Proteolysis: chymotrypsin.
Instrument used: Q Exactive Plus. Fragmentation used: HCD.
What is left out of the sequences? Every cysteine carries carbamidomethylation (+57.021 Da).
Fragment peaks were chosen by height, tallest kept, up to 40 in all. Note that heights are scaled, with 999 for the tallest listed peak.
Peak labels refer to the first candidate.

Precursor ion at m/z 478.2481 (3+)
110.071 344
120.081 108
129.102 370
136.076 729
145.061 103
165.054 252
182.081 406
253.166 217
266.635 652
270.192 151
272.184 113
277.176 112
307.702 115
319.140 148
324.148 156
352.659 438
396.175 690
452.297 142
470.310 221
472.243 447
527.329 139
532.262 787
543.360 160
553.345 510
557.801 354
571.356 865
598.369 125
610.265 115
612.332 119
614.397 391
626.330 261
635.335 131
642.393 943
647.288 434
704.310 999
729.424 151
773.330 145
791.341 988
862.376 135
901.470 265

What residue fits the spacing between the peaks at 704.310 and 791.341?
Here the gap is 87.031, a match for serine (S) with its residue mass of 87.032.

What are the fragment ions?
- 182.081: y1 +Y
- 319.140: y2 +H
- 532.262: y4 +GR
- 266.635: y4(2+)
- 647.288: y5 +D
- 324.148: y5(2+)
- 704.310: y6 +G
- 352.659: y6(2+)
- 791.341: y7 +S
- 396.175: y7(2+)
- 862.376: y8 +A
- 270.192: b2 +LR
- 470.310: b4 +IS
- 571.356: b5 +T
- 642.393: b6 +A
- 729.424: b7 +S
- 901.470: b9 +GD
- 557.801: b11(2+) +GR
- 626.330: b12(2+) +H
- 773.330: y7-18
- 253.166: b2-17
- 452.297: b4-18
- 553.345: b5-18
- 277.176: b5-18(2+)
- 543.360: a5
- 614.397: a6
- 472.243: precursor-18(3+)
- 145.061: int(SG)
- 110.071: H immonium
- 136.076: Y immonium

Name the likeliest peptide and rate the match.
LRISTASGDGRHY
Certainty: 0.99

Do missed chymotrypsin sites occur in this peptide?
The number of missed sites is 1: after L1.

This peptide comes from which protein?
Guanine nucleotide-binding protein G(s) subunit alpha isoforms short (GNAS, P63092), residues 346 to 358.

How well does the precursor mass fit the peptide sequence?
Since the calculated m/z is 478.2479, the error works out to +0.4 ppm.